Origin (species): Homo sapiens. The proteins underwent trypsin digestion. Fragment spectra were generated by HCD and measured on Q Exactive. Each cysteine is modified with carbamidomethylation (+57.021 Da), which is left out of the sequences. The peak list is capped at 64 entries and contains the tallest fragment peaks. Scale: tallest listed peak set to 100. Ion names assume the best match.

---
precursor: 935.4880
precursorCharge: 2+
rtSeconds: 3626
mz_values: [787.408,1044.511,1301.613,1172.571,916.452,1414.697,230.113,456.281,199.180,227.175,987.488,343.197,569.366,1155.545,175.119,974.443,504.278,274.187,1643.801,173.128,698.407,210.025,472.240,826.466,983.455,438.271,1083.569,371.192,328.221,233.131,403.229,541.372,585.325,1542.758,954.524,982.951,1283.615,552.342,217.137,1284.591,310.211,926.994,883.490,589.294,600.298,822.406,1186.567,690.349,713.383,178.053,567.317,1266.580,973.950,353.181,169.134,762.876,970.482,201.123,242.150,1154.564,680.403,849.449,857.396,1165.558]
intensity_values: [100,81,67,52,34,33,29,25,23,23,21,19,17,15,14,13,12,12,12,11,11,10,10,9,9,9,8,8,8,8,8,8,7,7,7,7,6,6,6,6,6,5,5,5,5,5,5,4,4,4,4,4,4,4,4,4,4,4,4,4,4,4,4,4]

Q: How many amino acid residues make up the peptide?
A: It contains 16 residues.

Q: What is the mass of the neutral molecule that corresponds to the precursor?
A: The neutral mass is 1868.961 Da, from (m/z − 1.00728) × 2.

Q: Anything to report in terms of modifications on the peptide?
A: No modifications to list.

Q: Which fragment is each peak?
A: [(175.119, "y1 +R"), (274.187, "y2 +V"), (403.229, "y3 +E"), (504.278, "y4 +T"), (787.408, "y6 +PW"), (916.452, "y7 +E"), (987.488, "y8 +A"), (1044.511, "y9 +G"), (1172.571, "y10 +Q"), (1301.613, "y11 +E"), (1414.697, "y12 +L"), (1542.758, "y13 +Q"), (1643.801, "y14 +T"), (822.406, "y14++"), (227.175, "b2 +LI"), (328.221, "b3 +T"), (456.281, "b4 +Q"), (569.366, "b5 +L"), (698.407, "b6 +E"), (826.466, "b7 +Q"), (883.490, "b8 +G"), (954.524, "b9 +A"), (1083.569, "b10 +E"), (1154.564, "y10-H2O"), (1155.545, "y10-NH3"), (1284.591, "y11-NH3"), (762.876, "y13-H2O++"), (310.211, "b3-H2O"), (438.271, "b4-H2O"), (552.342, "b5-NH3"), (680.403, "b6-H2O"), (199.180, "a2"), (541.372, "a5"), (230.113, "int. TQ"), (242.150, "int. QL"), (343.197, "int. ITQ"), (353.181, "int. QLE-H2O"), (371.192, "int. QLE"), (472.240, "int. TQLE")]

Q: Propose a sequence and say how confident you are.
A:
- LITQLEQGAEPWTEVR (confidence 99%)

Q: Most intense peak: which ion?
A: The peak at m/z 787.408 is the ion y6, which here means the last 6 residues (PWTEVR), charge 1+.

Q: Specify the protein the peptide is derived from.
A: Zinc finger protein 485 (ZNF485, Q8NCK3), residues 59 to 74.

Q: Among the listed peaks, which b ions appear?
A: b2, b3, b4, b5, b6, b7, b8, b9 and b10.

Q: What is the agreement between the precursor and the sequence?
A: -1.0 ppm, based on a calculated m/z of 935.4889.